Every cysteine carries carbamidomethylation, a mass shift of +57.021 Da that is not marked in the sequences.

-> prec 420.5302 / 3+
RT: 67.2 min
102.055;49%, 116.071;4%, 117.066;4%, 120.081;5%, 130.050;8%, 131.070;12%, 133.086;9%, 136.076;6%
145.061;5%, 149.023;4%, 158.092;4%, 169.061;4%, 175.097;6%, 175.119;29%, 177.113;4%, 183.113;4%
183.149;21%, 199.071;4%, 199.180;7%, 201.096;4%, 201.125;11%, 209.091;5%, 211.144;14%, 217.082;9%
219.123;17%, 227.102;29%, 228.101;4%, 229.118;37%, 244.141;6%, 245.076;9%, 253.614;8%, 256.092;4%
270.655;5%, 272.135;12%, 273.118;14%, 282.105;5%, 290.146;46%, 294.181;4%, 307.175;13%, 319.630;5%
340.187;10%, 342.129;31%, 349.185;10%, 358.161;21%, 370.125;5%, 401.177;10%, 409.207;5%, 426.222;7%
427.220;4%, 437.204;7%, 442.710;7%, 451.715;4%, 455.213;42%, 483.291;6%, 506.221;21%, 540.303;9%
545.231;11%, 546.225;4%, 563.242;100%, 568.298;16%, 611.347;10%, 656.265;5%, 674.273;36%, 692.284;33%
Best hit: IDEPLEGSEDR (99%)
Mods: none; Precursor error: +0.8 ppm; Matched intensity: 78%; Bonds covered: 8 of 10; Source protein: Heterogeneous nuclear ribonucleoprotein K (HNRNPK, P61978); Residues: 423-433; Species: Homo sapiens; Order taken from the database: I1-D2, S8-E9
Peak labels: y1+ = 175.119; y2+ = 290.146; y4+ = 506.221; y4++ = 253.614; y5+ = 563.242; y6+ = 692.284; y8++ = 451.715; b2+ = 229.118; b3+ = 358.161; b4+ = 455.213; b5+ = 568.298; y1-NH3+ = 158.092; y2-H2O+ = 272.135; y2-NH3+ = 273.118; y3-H2O+ = 401.177; y5-H2O+ = 545.231; y6-H2O+ = 674.273; y8-H2O++ = 442.710; b4-H2O+ = 437.204; a2+ = 201.125; a4+ = 427.220; a5+ = 540.303; internal GS-CO = 117.066; internal GS = 145.061; internal PL-CO = 183.149; internal SE-H2O = 199.071; internal EP-H2O = 209.091; internal PL = 211.144; internal SE = 217.082; internal EP = 227.102; internal DE = 245.076; internal EPL = 340.187; internal DEP = 342.129; E immonium = 102.055

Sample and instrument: Sample source (organism): Homo sapiens. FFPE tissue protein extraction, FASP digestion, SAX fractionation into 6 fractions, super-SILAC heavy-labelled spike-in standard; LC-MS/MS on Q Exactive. Experimental condition: material: prostate tissue, FFPE radical prostatectomy; extract: whole cell protein extract, FASP digest; method: super-SILAC spike-in, SAX fractionation, Q Exactive. The digest was prepared with trypsin. MS/MS fragmentation: HCD.